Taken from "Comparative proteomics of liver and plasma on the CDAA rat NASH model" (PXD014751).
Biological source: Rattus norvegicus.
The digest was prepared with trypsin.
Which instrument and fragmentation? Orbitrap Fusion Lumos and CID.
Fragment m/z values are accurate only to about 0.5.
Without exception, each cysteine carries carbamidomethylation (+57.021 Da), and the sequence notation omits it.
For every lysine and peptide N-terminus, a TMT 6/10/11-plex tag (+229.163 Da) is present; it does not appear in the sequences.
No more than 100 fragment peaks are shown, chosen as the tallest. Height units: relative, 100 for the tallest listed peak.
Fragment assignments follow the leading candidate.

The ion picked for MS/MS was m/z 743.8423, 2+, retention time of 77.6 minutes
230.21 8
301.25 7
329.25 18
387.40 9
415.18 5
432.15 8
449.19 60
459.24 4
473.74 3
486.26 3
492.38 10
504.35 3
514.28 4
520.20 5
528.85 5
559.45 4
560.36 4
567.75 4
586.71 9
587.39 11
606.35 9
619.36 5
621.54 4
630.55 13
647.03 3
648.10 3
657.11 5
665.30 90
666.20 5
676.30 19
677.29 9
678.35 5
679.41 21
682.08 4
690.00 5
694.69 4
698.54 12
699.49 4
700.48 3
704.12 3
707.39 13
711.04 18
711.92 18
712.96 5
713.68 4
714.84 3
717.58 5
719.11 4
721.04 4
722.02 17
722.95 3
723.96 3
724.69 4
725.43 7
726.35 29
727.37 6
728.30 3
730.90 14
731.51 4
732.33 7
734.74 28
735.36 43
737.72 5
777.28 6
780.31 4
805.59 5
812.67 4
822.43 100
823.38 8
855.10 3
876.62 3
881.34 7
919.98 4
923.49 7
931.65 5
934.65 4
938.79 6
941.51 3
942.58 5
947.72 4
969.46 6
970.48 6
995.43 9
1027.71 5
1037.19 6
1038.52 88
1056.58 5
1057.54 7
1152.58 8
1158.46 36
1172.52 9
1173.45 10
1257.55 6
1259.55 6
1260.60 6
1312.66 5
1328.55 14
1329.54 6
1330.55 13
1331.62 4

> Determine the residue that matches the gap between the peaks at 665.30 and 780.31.
The difference is 115.01, which corresponds to aspartate (D), residue mass 115.03.

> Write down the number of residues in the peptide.
Its length is 10 residues.

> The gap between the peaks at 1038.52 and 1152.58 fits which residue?
Observed 114.06, residue mass 114.04, matched to asparagine (N).

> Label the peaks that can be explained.
449.19 -> y3 +NCR, 665.30 -> y5 +TD, 780.31 -> y6 +D, 881.34 -> y7 +T, 995.43 -> y8 +N, 1158.46 -> y9 +Y, 329.25 -> b1 +V, 492.38 -> b2 +Y, 606.35 -> b3 +N, 707.39 -> b4 +T, 822.43 -> b5 +D, 923.49 -> b6 +T, 1038.52 -> b7 +D, 1152.58 -> b8 +N, 1312.66 -> b9 +C, 301.25 -> a1, 679.41 -> a4, 734.74 -> p-H2O^2+, 666.20 -> y5 isotope, 823.38 -> b5 isotope

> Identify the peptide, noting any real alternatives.
VYNTDTDNCR
Est. probability: 0.99

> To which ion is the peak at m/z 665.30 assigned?
Ion y5 is the peak at m/z 665.30: the last 5 residues (TDNCR), charge 1+.

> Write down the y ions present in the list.
y3, y5, y6, y7, y8 and y9.